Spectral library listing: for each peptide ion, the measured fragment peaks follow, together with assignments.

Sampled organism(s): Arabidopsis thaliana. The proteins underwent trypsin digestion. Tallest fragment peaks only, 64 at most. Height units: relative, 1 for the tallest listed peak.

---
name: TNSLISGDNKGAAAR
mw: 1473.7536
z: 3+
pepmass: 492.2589
mz: [129.063, 129.100, 158.091, 173.126, 175.118, 181.058, 199.071, 199.177, 201.123, 209.090, 216.098, 226.115, 226.126, 229.125, 243.142, 246.152, 258.104, 260.090, 268.095, 270.143, 285.120, 286.106, 297.152, 300.164, 303.128, 315.166, 317.188, 323.132, 341.151, 344.199, 353.184, 371.193, 374.132, 388.232, 445.253, 456.224, 486.234, 573.343, 573.361, 583.319, 630.340, 630.860, 635.322, 670.356, 670.365, 670.380, 687.394, 702.322, 730.329, 786.403, 802.416, 842.417, 859.430, 859.435, 859.449, 911.431, 928.464, 929.455, 946.471, 946.496, 947.454, 1059.552, 1060.571, 1172.640]
intensity: [0.17, 0.13, 0.07, 0.23, 0.16, 0.05, 0.07, 0.06, 0.16, 0.07, 0.29, 0.15, 0.05, 0.06, 0.09, 0.08, 0.09, 0.06, 0.12, 0.07, 0.19, 0.08, 0.05, 0.06, 0.12, 0.06, 0.14, 0.12, 0.06, 0.11, 0.14, 0.30, 0.06, 0.21, 1.00, 0.06, 0.07, 0.16, 0.16, 0.05, 0.16, 0.06, 0.05, 0.08, 0.05, 0.06, 0.33, 0.08, 0.08, 0.05, 0.12, 0.06, 0.21, 0.09, 0.27, 0.06, 0.10, 0.10, 0.97, 0.15, 0.06, 0.35, 0.09, 0.10]
assignment: [null, null, "y1-NH3", null, "y1", null, "b2-NH3", null, "int. SL", null, "b2", null, null, "y2-NH3", null, "y2", null, "int. SGD", null, null, "b3-H2O", "b3-NH3", null, "y3-NH3", "b3", "int. NSL", "y3", null, null, "y7++", null, null, "int. SGDN", "y4", "y5", null, null, "y6", null, null, "y13++", null, null, null, "y7-NH3", null, "y7", null, null, null, "y8", "y9-NH3", null, "y9", null, null, "y10-H2O", "y10-NH3", "y10", null, null, "y11", null, "y12"]
Assignment confidence: near certain

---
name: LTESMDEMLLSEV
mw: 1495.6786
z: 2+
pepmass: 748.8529
mz: [102.055, 118.087, 120.077, 133.083, 183.110, 189.084, 197.131, 199.068, 199.178, 201.124, 215.135, 217.077, 217.088, 217.130, 219.077, 228.132, 229.114, 229.125, 231.094, 235.145, 245.074, 245.134, 247.073, 247.116, 261.102, 284.153, 300.112, 312.154, 314.155, 318.132, 326.170, 330.112, 334.098, 334.158, 338.146, 358.103, 376.115, 380.157, 402.172, 413.203, 431.168, 431.224, 445.157, 451.224, 457.214, 463.151, 467.219, 469.228, 475.248, 489.217, 546.198, 562.247, 574.184, 659.274, 675.218, 677.281, 689.295, 760.306, 770.314, 789.309, 806.330, 843.351, 919.358, 937.375]
intensity: [0.20, 0.13, 0.11, 0.13, 0.36, 0.36, 0.20, 0.16, 0.14, 0.16, 0.18, 1.00, 0.37, 0.16, 0.18, 0.13, 0.56, 0.18, 0.14, 0.16, 0.45, 0.23, 0.27, 0.14, 0.14, 0.14, 0.33, 0.18, 0.12, 0.19, 0.29, 0.12, 0.16, 0.25, 0.13, 0.16, 0.45, 0.13, 0.12, 0.23, 0.14, 0.12, 0.14, 0.11, 0.12, 0.25, 0.11, 0.12, 0.12, 0.16, 0.20, 0.11, 0.14, 0.23, 0.18, 0.18, 0.16, 0.14, 0.16, 0.16, 0.27, 0.14, 0.34, 0.36]
assignment: ["immonium E", "y1", null, null, null, null, "b2-H2O", null, null, null, "b2", null, null, null, null, null, "y2-H2O", null, null, null, null, null, null, null, null, null, null, null, null, "int. TES", "b3-H2O", null, null, "y3", null, null, "int. MDE", null, null, "b4-H2O", null, null, null, null, null, "int. ESMD", null, null, null, null, null, "b5", null, "b6-H2O", null, "b6", null, null, null, null, "b7", null, "b8-H2O", "b8"]
Assignment confidence: near certain